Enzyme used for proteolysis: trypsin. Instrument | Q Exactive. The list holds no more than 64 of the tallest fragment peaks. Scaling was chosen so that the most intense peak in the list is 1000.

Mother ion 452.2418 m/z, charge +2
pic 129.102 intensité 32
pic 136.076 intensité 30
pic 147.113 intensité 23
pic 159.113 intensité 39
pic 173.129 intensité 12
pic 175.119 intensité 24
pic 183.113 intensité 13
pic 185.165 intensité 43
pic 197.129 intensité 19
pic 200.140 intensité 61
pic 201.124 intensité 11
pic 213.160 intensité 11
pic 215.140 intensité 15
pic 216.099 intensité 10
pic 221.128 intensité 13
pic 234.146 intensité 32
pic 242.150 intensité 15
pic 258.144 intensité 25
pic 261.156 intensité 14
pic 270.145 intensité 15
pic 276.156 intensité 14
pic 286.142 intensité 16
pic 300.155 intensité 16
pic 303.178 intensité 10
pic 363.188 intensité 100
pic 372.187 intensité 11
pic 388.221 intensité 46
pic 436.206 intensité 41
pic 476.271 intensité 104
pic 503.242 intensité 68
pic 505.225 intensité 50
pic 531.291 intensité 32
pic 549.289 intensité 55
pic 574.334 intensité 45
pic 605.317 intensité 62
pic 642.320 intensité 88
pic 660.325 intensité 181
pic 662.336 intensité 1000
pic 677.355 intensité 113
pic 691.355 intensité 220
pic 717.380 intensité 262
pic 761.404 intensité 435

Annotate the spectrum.
129.102 [y1-H2O], 147.113 [y1], 173.129 [LS-CO internal], 183.113 [LS-H2O internal], 201.124 [LS internal], 242.150 [b3], 258.144 [y2-H2O], 276.156 [y2], 286.142 [VGE internal], 300.155 [GEL internal], 363.188 [y3], 476.271 [y4], 605.317 [y5], 662.336 [y6], 761.404 [y7]

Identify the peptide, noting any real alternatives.
AAVGELSEK, confident

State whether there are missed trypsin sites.
None.